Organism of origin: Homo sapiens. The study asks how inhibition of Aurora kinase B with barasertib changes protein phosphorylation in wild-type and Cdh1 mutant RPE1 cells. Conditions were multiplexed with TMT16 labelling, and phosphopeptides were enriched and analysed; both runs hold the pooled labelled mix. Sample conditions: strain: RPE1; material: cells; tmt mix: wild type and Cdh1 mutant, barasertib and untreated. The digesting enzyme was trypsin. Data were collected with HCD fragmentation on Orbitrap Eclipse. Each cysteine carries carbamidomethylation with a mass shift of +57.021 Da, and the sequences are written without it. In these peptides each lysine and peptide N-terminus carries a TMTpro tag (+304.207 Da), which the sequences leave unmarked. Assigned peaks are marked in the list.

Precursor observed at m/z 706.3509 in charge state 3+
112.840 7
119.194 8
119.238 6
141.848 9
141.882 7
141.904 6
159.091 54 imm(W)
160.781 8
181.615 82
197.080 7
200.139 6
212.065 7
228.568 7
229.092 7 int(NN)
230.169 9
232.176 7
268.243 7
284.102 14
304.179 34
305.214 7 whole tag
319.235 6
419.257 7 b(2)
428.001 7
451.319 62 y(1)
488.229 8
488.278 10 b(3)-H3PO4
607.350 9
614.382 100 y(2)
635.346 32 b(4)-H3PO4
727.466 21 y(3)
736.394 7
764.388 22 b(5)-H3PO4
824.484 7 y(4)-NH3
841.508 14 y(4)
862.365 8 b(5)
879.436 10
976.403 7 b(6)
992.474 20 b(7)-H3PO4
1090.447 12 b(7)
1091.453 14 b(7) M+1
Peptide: GGS[Phospho]FENNWNIYK, probability 0.99
Mods: phosphorylation on S3
Formula: C81[13C]14H140N19[15N]4O29P
Mass error: +1.5 ppm
Organism: Homo sapiens
Order taken from the database: G1-G2, S3-E5